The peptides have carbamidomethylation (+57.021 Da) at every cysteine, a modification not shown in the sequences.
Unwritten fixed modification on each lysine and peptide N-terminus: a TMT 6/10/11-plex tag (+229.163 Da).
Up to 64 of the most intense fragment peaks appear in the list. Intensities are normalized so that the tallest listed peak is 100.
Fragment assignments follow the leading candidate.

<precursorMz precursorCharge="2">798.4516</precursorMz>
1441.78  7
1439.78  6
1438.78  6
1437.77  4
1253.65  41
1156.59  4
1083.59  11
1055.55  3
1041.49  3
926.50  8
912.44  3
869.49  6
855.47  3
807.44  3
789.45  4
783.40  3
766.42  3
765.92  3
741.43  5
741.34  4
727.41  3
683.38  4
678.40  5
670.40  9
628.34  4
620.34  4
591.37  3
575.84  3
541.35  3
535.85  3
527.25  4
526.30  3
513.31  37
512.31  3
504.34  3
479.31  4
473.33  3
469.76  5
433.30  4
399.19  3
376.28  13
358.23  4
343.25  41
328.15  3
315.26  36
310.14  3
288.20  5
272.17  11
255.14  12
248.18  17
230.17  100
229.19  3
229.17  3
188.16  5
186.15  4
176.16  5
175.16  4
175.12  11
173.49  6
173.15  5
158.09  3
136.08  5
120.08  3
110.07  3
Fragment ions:
175.12 → y1
272.17 → y2
513.31 → y4
628.34 → y5
727.41 → y6
855.47 → y7
926.50 → y8
1055.55 → y9
1156.59 → y10
1253.65 → y11
343.25 → b1
541.35 → b3
670.40 → b4
741.43 → b5
869.49 → b6
1083.59 → b8
158.09 → y1-NH3
255.14 → y2-NH3
315.26 → a1
789.45 → precursor-H2O(2+)
310.14 → int(PTE-H2O)
328.15 → int(PTE)
399.19 → int(PTEA)
527.25 → int(PTEAQ)
230.17 → cleaved tag
First choice: LPTEAQVDLQPR
ID confidence: 0.99
Modified residues: only the fixed ones
Elemental formula: C67[13C]4H119N18[15N]O22
Theoretical neutral mass: 1594.8882 Da
Error: +0.3 ppm
Share of listed intensity explained: 68%
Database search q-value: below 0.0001
Order not shown by the fragments: L9-Q10

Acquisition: Source species: Sus scrofa domesticus. The protein sample was treated with trypsin for digestion. The instrument in this experiment was Orbitrap Fusion; ions were fragmented by HCD.